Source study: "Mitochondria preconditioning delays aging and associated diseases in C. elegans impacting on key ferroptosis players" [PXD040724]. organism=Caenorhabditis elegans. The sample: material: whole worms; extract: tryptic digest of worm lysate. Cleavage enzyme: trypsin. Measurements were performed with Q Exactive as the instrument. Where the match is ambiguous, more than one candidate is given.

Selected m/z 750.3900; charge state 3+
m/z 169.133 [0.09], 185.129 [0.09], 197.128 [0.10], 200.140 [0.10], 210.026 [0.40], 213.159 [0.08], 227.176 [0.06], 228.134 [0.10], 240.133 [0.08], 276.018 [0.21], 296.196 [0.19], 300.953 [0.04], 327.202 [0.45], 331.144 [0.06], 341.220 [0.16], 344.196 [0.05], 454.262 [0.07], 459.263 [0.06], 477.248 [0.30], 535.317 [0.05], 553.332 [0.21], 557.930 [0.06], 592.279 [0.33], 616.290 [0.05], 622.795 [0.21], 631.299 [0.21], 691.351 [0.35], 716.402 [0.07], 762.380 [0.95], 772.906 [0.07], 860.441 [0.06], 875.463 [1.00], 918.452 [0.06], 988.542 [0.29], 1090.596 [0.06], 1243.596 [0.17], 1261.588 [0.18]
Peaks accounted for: y4+ (477.248); y5+ (592.279); y6+ (691.351); y7+ (762.380); y8+ (875.463); y9+ (988.542); b4+ (454.262); b5+ (553.332); b6+ (716.402); b8+ (860.441); b12+ (1261.588); b12++ (631.299); b2-H2O+ (240.133); b5-H2O+ (535.317); b12-H2O+ (1243.596); b12-NH3++ (622.795); a3+ (327.202); PV-CO internal (169.133); LA internal (185.129); PV internal (197.128); IL internal (227.176); PVV internal (296.196); C[Carbamidomethyl]GL internal (331.144)
Proposed peptides:
* KEPVVYGSGDQTILAVDC[Carbamidomethyl]GLK (confidence 0.99)
Mods: carbamidomethylation on C18; Elemental formula: C98H161N25O33S; Mass error: +3.2 ppm; Intensity explained: 79%; Bond coverage: 10 of 20; Source protein: Multifunctional protein pyr-1 (pyr-1, Q18990); Residues: 169-189; Measured neutral mass: 2248.148 Da; Stretches of unproven order: K1-V4, G7-S8, G9-T12, C18-K21